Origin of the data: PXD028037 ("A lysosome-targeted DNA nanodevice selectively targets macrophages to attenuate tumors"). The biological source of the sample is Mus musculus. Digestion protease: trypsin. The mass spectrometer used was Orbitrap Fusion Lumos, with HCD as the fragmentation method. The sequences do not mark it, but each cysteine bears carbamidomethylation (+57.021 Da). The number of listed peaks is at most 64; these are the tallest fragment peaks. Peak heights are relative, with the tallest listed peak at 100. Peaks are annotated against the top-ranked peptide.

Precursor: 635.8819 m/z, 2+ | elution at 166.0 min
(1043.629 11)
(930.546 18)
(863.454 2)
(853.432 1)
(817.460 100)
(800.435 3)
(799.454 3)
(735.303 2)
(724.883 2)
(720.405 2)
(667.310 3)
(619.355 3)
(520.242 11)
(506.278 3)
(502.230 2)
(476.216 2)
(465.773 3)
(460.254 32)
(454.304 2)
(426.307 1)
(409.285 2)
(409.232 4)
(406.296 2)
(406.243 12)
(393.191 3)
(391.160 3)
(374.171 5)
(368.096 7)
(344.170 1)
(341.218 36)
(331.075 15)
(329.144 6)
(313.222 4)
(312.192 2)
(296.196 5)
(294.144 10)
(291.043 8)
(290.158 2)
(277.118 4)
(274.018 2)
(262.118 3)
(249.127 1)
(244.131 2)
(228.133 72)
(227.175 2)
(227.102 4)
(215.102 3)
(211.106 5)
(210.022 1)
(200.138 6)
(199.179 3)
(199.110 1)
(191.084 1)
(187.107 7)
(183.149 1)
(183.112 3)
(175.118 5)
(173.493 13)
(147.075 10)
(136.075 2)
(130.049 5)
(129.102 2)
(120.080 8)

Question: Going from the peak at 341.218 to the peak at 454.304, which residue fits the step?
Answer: The separation is 113.086, consistent with leucine or isoleucine (L/I) at residue mass 113.084.

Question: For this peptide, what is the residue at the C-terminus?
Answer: The residue is arginine (R).

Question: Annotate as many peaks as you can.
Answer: 175.118 (y1); 199.179 (internal IL-CO); 200.138 (a2); 211.106 (b2-NH3); 227.175 (internal IL); 228.133 (b2); 312.192 (internal LPT); 313.222 (a3); 341.218 (b3); 393.191 (y3); 409.232 (y7++); 426.307 (a4); 454.304 (b4); 465.773 (y8++); 506.278 (y4); 619.355 (y5); 720.405 (y6); 799.454 (y7-H2O); 800.435 (y7-NH3); 817.460 (y7); 930.546 (y8); 1043.629 (y9)

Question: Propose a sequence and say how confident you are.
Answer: LNILPTLISMR (confidence 0.99)

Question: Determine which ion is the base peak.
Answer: Peak m/z 817.460 -> y7: the last 7 residues (PTLISMR), charge 1+.

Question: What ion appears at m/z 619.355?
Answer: That's y5 at m/z 619.355, in other words the last 5 residues (LISMR), charge 1+.

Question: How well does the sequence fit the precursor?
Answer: Calculated m/z 635.8812 implies an error of +1.1 ppm.

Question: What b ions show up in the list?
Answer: b2, b3 and b4.